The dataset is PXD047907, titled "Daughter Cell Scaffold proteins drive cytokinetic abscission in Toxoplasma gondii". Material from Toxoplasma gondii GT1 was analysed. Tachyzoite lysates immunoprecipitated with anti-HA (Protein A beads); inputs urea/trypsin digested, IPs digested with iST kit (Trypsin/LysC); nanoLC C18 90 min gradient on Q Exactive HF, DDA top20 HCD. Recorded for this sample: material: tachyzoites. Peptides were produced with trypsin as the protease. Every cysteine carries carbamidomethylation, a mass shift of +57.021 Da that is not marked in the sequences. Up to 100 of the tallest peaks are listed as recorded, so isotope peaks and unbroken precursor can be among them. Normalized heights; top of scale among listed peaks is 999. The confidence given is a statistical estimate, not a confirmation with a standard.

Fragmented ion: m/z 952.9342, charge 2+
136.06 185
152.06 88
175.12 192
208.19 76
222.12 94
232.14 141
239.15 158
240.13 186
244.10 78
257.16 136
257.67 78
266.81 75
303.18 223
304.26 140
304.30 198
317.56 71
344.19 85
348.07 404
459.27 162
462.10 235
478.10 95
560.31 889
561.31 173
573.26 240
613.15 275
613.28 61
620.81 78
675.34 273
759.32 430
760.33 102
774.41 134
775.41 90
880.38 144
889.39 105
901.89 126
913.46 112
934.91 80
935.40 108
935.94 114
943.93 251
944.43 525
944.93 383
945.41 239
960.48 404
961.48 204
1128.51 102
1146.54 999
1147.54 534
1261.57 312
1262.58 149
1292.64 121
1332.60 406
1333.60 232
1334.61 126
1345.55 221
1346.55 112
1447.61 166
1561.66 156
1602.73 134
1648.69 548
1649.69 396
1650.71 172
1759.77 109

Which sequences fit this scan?
KQSNDADGEGEVDTGVAGR, probability 99%

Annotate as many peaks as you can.
m/z 175.12: y1
m/z 232.14: y2
m/z 303.18: y3
m/z 459.27: y5
m/z 560.31: y6
m/z 675.34: y7
m/z 774.41: y8
m/z 960.48: y10
m/z 1146.54: y12
m/z 1261.57: y13
m/z 1332.60: y14
m/z 1447.61: y15
m/z 1561.66: y16
m/z 1648.69: y17
m/z 257.16: b2
m/z 344.19: b3
m/z 573.26: b5
m/z 759.32: b7
m/z 1345.55: b13
m/z 880.38: y18-NH3++
m/z 239.15: b2-H2O
m/z 240.13: b2-NH3
m/z 943.93: parent-H2O++
m/z 944.43: parent-NH3++
m/z 561.31: y6 isotope
m/z 760.33: b7 isotope
m/z 775.41: y8 isotope
m/z 944.93: parent-NH3++ isotope
m/z 961.48: y10 isotope
m/z 1147.54: y12 isotope
m/z 1262.58: y13 isotope
m/z 1333.60: y14 isotope
m/z 1334.61: y14 2nd isotope
m/z 1346.55: b13 isotope
m/z 1649.69: y17 isotope
m/z 1650.71: y17 2nd isotope

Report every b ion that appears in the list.
b2, b3, b5, b7 and b13.

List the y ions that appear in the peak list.
y1, y2, y3, y5, y6, y7, y8, y10, y12, y13, y14, y15, y16 and y17.

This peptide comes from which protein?
Transmembrane protein (TGGT1_236890, A0A125YNW9), residues 70 to 88.